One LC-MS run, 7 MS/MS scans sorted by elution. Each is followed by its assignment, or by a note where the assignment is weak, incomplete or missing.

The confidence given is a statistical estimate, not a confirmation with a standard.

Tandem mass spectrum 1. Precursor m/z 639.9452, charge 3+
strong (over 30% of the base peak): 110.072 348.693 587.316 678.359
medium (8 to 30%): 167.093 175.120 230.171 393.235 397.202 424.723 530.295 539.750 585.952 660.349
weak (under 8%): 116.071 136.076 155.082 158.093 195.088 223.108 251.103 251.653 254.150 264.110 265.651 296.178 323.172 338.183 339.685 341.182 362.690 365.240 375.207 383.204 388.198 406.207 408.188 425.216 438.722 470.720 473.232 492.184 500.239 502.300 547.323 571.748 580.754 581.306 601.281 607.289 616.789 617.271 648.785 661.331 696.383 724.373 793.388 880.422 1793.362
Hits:
1. [TMT6plex]-YHGHS[Phospho]M[Oxidation]SDPGVSYR [0.95]
2. [TMT6plex]-YHGHSM[Oxidation]S[Phospho]DPGVSYR [0.05]
Too few site-determining ions to place the modification firmly.
Explained peaks, assuming the first: 110.072 immonium H, 136.076 immonium Y, 155.082 PG internal, 158.093 y(1)-17, 167.093 HG-28 internal, 175.120 y(1), 195.088 HG internal, 223.108 SY-28 internal, 230.171 tag ion, 251.103 SY internal, 254.150 PGV internal, 265.651 b(2)(2+), 338.183 y(2), 339.685 y(6)(2+), 341.182 PGVS internal, 362.690 b(4)(2+), 365.240 a(1), 393.235 b(1), 408.188 y(3)-17, 425.216 y(3), 470.720 b(6)-98(2+), 502.300 a(2), 530.295 b(2), 571.748 b(8)-98(2+), 581.306 y(5), 587.316 b(3), 607.289 p-98(3+), 617.271 y(11)-98(2+), 648.785 b(10)-98(2+), 660.349 y(6)-18, 661.331 y(6)-17, 678.359 y(6), 696.383 a(4), 724.373 b(4), 793.388 y(7), 880.422 y(8)

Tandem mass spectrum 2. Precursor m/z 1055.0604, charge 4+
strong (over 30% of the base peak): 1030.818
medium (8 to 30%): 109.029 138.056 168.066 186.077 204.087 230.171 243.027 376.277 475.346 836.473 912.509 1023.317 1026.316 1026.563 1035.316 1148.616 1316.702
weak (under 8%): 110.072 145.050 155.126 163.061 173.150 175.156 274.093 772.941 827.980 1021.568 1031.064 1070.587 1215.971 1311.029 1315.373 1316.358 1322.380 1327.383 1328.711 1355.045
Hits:
1. [TMT6plex]-TAAK[TMT6plex]GEATAERPGEAAVASS[Phospho]PSK[TMT6plex]ANGQENGHVK[TMT6plex] [0.50]
2. [TMT6plex]-TAAK[TMT6plex]GEATAERPGEAAVAS[Phospho]SPSK[TMT6plex]ANGQENGHVK[TMT6plex] [0.05]
Too few site-determining ions to place the modification firmly.
Explained peaks, assuming the first: 110.072 immonium H, 230.171 tag ion, 376.277 y(1), 475.346 y(2), 772.941 b(11)(2+), 912.509 y(6), 1026.563 b(17)-17(2+), 1070.587 b(18)(2+), 1148.616 b(20)-98(2+)

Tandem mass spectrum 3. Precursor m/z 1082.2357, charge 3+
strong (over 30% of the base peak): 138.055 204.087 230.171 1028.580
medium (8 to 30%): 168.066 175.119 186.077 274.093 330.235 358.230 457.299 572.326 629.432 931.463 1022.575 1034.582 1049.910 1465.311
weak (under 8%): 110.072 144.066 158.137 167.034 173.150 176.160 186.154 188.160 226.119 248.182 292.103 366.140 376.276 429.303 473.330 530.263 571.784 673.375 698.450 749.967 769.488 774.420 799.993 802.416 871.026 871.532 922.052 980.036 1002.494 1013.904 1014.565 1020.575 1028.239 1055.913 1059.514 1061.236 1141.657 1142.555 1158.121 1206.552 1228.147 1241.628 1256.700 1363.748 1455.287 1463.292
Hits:
1. [TMT6plex]-QVDTEEAGM[Oxidation]VTAATASNVK[TMT6plex]AS[Phospho]PK[TMT6plex]R [0.98]
Explained peaks: 175.119 y(1), 230.171 tag ion, 330.235 a(1), 358.230 b(1), 429.303 a(2), 457.299 b(2), 572.326 b(3), 629.432 y(3), 673.375 b(4), 698.450 y(4)-98, 769.488 y(5)-98, 774.420 a(5), 799.993 y(11)-98(2+), 802.416 b(5), 871.026 y(13)-98(2+), 931.463 b(6), 1002.494 b(7), 1059.514 b(8), 1142.555 b(9)-64, 1206.552 b(9), 1241.628 b(10)-64

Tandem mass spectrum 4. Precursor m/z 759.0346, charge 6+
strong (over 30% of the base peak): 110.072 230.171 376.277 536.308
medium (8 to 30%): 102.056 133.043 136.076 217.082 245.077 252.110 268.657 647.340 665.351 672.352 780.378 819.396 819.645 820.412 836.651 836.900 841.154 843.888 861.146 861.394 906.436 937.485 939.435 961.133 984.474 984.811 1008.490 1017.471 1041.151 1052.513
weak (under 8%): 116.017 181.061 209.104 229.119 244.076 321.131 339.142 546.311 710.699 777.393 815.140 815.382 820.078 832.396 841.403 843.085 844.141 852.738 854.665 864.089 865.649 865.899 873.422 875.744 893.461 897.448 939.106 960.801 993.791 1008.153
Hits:
1. [TMT6plex]-TQSIYDDK[TMT6plex]NHRESNS[Phospho]NQC[Carbamidomethyl]VYAAHNSVVIDEC[Carbamidomethyl]K[TMT6plex] [0.30]
2. [TMT6plex]-TQSIYDDK[TMT6plex]NHRES[Phospho]NSNQC[Carbamidomethyl]VYAAHNSVVIDEC[Carbamidomethyl]K[TMT6plex] [0.25]
3. [TMT6plex]-TQSIYDDK[TMT6plex]NHRESNSNQC[Carbamidomethyl]VYAAHNS[Phospho]VVIDEC[Carbamidomethyl]K[TMT6plex] [0.25]
4. [TMT6plex]-TQSIYDDK[TMT6plex]NHRESNSNQC[Carbamidomethyl]VY[Phospho]AAHNSVVIDEC[Carbamidomethyl]K[TMT6plex] [0.05]
Too few site-determining ions to place the modification firmly.
Explained peaks, assuming the first: 102.056 immonium E, 110.072 immonium H, 133.043 immonium C(cam), 136.076 immonium Y, 209.104 AH internal, 217.082 ES internal, 229.119 ID internal, 230.171 tag ion, 245.077 DE internal, 252.110 NH internal, 268.657 y(2)(2+), 321.131 HNS-18 internal, 339.142 HNS internal, 376.277 y(1), 536.308 y(2), 546.311 b(3), 647.340 y(3)-18, 665.351 y(3), 780.378 y(4), 852.738 b(17)(3+), 893.461 y(5), 937.485 b(6), 939.106 b(19)(3+), 939.435 b(19)(3+) 13C, 1052.513 b(7)

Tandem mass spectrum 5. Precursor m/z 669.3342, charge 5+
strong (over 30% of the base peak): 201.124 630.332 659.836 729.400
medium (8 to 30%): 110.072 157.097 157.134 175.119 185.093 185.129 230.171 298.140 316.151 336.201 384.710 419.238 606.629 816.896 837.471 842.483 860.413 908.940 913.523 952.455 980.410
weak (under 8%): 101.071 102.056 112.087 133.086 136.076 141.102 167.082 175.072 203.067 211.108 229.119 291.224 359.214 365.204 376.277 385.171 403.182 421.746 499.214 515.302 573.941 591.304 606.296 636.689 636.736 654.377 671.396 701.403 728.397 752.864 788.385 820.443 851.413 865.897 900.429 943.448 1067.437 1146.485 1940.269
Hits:
1. [TMT6plex]-EVGDVIALSDISPSGAADHSQEPS[Phospho]PVGSRR [0.99]
Explained peaks: 101.071 immonium Q, 102.056 immonium E, 110.072 immonium H, 112.087 immonium R-17, 157.097 VG internal, 157.134 IA-28 internal, 167.082 SP-18 internal, 175.072 SD-28 internal, 175.119 y(1), 185.093 SP internal, 185.129 IA internal, 201.124 LS internal, 203.067 SD internal, 229.119 DI internal, 230.171 tag ion, 298.140 LSD-18 internal, 316.151 LSD internal, 336.201 y(6)(2+), 359.214 b(1), 403.182 SDIS internal, 419.238 y(8)-98(2+), 499.214 PSGAAD internal, 515.302 b(3), 591.304 y(11)-98(2+), 630.332 b(4), 659.836 y(12)-98(2+), 671.396 y(6), 701.403 a(5), 729.400 b(5), 752.864 y(14)-98(2+), 788.385 y(15)-98(2+), 816.896 y(16)-98(2+), 837.471 y(8)-98, 842.483 b(6), 860.413 y(17)-98(2+), 908.940 y(18)-98(2+), 913.523 b(7), 943.448 y(27)(3+), 952.455 y(19)-98(2+)

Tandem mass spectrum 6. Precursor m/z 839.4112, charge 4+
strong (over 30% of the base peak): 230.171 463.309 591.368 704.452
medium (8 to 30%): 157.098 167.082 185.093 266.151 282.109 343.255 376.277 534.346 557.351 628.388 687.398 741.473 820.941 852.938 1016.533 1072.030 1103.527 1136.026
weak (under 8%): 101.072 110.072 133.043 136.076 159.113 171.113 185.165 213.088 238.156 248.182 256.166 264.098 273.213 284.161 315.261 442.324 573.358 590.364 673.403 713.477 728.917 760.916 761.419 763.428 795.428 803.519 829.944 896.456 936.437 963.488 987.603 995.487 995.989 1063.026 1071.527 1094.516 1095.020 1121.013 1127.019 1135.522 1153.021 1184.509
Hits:
1. [TMT6plex]-LVDAIC[Carbamidomethyl]DK[TMT6plex]M[Oxidation]S[Phospho]DSM[Oxidation]DTDPSVLGASK[TMT6plex] [0.95]
Explained peaks: 133.043 immonium C(cam), 157.098 PS-28 internal, 167.082 PS-18 internal, 171.113 LG internal, 185.093 PS internal, 213.088 DP internal, 230.171 tag ion, 266.151 PSV-18 internal, 284.161 PSV internal, 315.261 a(1), 343.255 b(1), 376.277 y(1), 442.324 b(2), 463.309 y(2), 534.346 y(3), 557.351 b(3), 573.358 y(4)-18, 591.368 y(4), 628.388 b(4), 687.398 b(8)(2+), 704.452 y(5), 713.477 a(5), 741.473 b(5), 760.916 b(9)(2+), 761.419 b(9)(2+) 13C, 795.428 b(10)-98(2+), 803.519 y(6), 852.938 b(11)-98(2+), 896.456 b(12)-98(2+), 936.437 b(12)-18(2+), 987.603 y(8), 1016.533 b(7), 1135.522 b(16)-98(2+), 1184.509 b(16)(2+)

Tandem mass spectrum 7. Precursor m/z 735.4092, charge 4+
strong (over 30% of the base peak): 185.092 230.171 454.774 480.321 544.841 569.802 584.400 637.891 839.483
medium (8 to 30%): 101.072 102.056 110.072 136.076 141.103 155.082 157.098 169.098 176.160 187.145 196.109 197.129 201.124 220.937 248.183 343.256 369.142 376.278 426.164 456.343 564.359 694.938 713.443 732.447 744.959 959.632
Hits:
1. [TMT6plex]-LLQEGS[Phospho]PSDITTLSVEPEK[TMT6plex]K[TMT6plex] [0.95]
Explained peaks: 101.072 immonium Q, 102.056 immonium E, 157.098 PS-28 internal, 185.092 PS internal, 201.124 LS internal, 230.171 tag ion, 343.256 b(1), 376.278 y(1), 456.343 b(2), 480.321 y(4)(2+), 544.841 y(5)(2+), 584.400 b(3), 637.891 y(7)(2+), 713.443 b(4), 744.959 y(9)(2+), 839.483 b(6)-98, 959.632 y(4)

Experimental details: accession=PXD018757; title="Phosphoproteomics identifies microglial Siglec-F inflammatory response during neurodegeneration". Source species: Mus musculus. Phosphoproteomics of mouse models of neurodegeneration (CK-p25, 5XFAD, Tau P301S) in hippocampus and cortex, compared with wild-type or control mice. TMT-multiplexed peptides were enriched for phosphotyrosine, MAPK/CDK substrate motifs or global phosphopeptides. Sample details: method: TMT labelled, phosphopeptide enrichment, LC-MS/MS. Digested with trypsin. Dissociation method: HCD.